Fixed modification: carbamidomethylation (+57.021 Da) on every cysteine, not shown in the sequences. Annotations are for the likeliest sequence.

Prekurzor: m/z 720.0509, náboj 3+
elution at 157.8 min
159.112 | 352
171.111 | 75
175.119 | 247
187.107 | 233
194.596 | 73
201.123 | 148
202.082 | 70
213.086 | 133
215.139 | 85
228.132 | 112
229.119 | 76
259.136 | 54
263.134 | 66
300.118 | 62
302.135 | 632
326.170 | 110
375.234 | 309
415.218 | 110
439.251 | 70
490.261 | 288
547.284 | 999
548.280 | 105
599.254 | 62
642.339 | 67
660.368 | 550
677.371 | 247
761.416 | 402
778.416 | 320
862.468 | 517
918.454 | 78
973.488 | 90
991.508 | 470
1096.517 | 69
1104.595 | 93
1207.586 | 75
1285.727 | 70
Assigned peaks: y1 +R at 175.119; y3 +VT at 375.234; y4 +D at 490.261; y5 +G at 547.284; y6 +I at 660.368; y7 +T at 761.416; y8 +T at 862.468; y9 +E at 991.508; y10 +L at 1104.595; b2 +SV at 187.107; b3 +D at 302.135; b4 +L at 415.218; b6 +LN at 642.339; y2-NH3 at 259.136; y9-H2O at 973.488; a2 at 159.112; IG internal at 171.111; VT internal at 201.123; NS internal at 202.082; PD internal at 213.086; TI internal at 215.139; LN internal at 228.132; DL internal at 229.119; SPD internal at 300.118; PDL internal at 326.170
Leading candidate: SVDLLNSPDLLETTIGDVTR
Posterior probability: 0.90
Modifications: none
Species: Mus musculus
Observed mass: 2157.131 Da
Residues whose order the peaks leave open: S1-V2, L5-N6, S7-L10, V18-T19

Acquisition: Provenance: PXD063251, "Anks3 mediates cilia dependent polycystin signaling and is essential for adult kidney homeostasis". Sample origin: Mus musculus. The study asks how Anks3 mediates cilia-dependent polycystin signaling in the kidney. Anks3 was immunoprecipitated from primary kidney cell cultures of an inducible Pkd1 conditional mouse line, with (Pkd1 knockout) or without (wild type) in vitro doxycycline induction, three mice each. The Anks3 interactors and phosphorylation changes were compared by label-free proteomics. Sample conditions: strain: Pkd1 flox/flox; Pax8rtTA; TetOCre; material: primary kidney cell culture; extract: anti-Anks3 immunoprecipitate, 75 kDa gel band. Proteolysis: trypsin. Spectra were acquired on Q Exactive Plus.